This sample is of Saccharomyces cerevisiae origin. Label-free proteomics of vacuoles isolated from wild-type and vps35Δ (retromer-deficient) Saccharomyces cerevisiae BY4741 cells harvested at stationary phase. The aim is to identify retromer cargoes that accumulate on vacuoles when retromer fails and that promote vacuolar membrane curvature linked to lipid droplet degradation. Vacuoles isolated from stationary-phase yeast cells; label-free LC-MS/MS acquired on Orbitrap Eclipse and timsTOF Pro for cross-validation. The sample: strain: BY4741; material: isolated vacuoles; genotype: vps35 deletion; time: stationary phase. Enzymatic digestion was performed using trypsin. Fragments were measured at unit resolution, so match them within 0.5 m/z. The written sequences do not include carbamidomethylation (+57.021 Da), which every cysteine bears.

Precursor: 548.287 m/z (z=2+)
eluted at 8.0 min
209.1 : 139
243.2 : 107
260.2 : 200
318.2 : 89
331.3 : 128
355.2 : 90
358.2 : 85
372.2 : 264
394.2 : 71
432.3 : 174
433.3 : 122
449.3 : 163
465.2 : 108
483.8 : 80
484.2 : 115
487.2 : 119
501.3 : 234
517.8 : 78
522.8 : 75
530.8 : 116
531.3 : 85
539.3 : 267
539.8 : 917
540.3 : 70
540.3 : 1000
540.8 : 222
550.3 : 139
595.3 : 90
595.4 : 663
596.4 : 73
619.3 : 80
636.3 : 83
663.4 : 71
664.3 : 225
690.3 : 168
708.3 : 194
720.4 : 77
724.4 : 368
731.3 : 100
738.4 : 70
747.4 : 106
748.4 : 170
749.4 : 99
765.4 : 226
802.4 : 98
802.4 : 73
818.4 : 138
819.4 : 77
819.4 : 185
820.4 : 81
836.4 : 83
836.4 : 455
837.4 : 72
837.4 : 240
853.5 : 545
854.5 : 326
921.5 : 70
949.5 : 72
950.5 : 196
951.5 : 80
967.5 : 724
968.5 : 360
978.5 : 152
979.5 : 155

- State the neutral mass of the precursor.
  The neutral mass is 1094.559 Da, from (m/z − 1.00728) × 2.

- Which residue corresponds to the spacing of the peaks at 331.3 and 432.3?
  Taking the difference yields 101.0, in agreement with threonine (T), residue mass 101.0.

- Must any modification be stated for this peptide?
  None to report.

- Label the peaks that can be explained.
  y2 +LK (260.2), y3 +A (331.3), y4 +T (432.3), y5 +Y (595.4), y6 +E (724.4), y7 +E (853.5), y8 +N (967.5), b2 +KN (243.2), b3 +E (372.2), b4 +E (501.3), b5 +Y (664.3), b6 +T (765.4), b7 +A (836.4), y8-17 (950.5), b3-17 (355.2), b6-18 (747.4), b6-17 (748.4), b7-18 (818.4), b7-17 (819.4), a5 (636.3), a8 (921.5), b4-17 or y8^2 (484.2), prec-18^2 (539.3), y5 13C (596.4), b6-17 13C (749.4), b7-17 13C (820.4), b7 13C (837.4), y7 13C (854.5), y8-17 13C (951.5), y8 13C (968.5)

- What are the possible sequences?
  1) KNEEYTALK, probability 99%